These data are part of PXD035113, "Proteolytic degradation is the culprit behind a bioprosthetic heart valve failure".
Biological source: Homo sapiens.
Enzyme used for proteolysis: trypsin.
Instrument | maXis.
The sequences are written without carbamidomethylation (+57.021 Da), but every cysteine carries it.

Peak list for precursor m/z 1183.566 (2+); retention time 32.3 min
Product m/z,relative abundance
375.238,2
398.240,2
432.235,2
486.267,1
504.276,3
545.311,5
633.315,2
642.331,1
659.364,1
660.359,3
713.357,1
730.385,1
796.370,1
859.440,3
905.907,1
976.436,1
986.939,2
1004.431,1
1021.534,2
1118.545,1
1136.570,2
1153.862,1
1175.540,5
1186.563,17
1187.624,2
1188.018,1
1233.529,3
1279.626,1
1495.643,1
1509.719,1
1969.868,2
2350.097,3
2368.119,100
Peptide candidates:
* AALAAFNAQNN(+0.98)GSNFQLEEISR [0.20]
* AALAAFNAQ(+0.98)NNGSNFQLEEISR [0.15]
These differ only in where the modification sits.
Measured neutral mass: 2365.117 Da
Ions assigned for the leading candidate:
375.238 y_3
504.276 y_4
633.315 y_5
1021.534 y_8
1279.626 y_11
398.240 b_5
545.311 b_6
659.364 b_7
730.385 b_8
486.267 y_4-H2O
1118.545 y_9-NH3
976.436 y_17-NH3++
642.331 b_7-NH3
713.357 b_8-NH3